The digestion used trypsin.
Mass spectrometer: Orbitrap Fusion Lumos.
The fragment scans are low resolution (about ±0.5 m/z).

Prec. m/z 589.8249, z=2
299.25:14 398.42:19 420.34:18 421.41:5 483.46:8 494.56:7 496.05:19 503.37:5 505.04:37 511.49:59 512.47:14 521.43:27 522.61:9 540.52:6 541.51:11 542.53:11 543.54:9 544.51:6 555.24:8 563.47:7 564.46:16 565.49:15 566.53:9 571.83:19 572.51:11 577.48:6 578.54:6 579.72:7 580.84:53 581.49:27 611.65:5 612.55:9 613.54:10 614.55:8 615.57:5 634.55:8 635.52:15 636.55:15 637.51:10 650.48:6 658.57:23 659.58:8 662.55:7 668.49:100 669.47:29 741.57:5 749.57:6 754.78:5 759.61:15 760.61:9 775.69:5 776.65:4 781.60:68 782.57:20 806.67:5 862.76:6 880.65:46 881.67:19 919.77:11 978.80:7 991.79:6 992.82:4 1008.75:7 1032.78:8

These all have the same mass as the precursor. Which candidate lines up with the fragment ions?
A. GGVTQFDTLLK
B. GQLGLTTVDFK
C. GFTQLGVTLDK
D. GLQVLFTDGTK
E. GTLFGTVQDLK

D fits best. Count the b and y ions that match: 4 for A, 3 for B, 1 for C, 13 for D and 5 for E.

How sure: high, 99%
Interpreted peaks:
299.25	b3
398.42	b4
420.34	y4
421.41	y4 isotope
483.46	a5
494.56	b5-NH3
503.37	y5-H2O
505.04	y9++
511.49	b5
512.47	b5 isotope
521.43	y5
522.61	y5 isotope
580.84	parent-H2O++
650.48	y6-H2O
658.57	b6
659.58	b6 isotope
668.49	y6
669.47	y6 isotope
741.57	b7-H2O
759.61	b7
760.61	b7 isotope
781.60	y7
782.57	y7 isotope
862.76	y8-H2O
880.65	y8
881.67	y8 isotope
1008.75	y9
1032.78	b10